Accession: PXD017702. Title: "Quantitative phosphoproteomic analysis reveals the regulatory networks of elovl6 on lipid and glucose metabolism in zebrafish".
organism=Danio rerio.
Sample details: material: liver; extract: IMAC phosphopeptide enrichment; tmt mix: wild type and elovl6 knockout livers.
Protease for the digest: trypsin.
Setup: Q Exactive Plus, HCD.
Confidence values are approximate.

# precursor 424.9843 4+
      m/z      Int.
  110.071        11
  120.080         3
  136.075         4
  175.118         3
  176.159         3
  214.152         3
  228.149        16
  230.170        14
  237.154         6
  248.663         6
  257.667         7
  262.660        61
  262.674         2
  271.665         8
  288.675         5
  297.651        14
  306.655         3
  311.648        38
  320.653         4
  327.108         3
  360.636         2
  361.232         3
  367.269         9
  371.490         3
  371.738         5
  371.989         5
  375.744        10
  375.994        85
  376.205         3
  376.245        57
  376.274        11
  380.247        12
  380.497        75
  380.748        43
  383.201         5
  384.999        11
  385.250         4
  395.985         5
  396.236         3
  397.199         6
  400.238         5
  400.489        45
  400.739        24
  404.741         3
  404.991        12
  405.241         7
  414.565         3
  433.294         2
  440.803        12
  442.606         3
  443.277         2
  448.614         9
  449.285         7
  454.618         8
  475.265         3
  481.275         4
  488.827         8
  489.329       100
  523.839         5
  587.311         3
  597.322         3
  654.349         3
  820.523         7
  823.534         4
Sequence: (+229.16)-S(+79.97)RS(+79.97)PFK(+229.16)K(+229.16) - 99%
PTMs: a TMT 6/10/11-plex tag on the N-terminus, phosphorylation on S1, phosphorylation on S3, a TMT 6/10/11-plex tag on K6 and a TMT 6/10/11-plex tag on K7; Formula: C62[13C]12H126N15[15N]3O22P2; Order not shown by the fragments: S1-S3
Peak identities:
- 489.329: y4++
- 400.489: precursor-H3PO4++++
- 311.648: b3-H3PO4++
- 400.739: precursor-H3PO4++++ 13C
- 228.149: b2-H3PO4++
- 230.170: intact tag
- 440.803: y3++
- 376.274: y1
- 367.269: y2++
- 523.839: y5-H3PO4++
- 120.080: imm(F)
- 360.636: b3++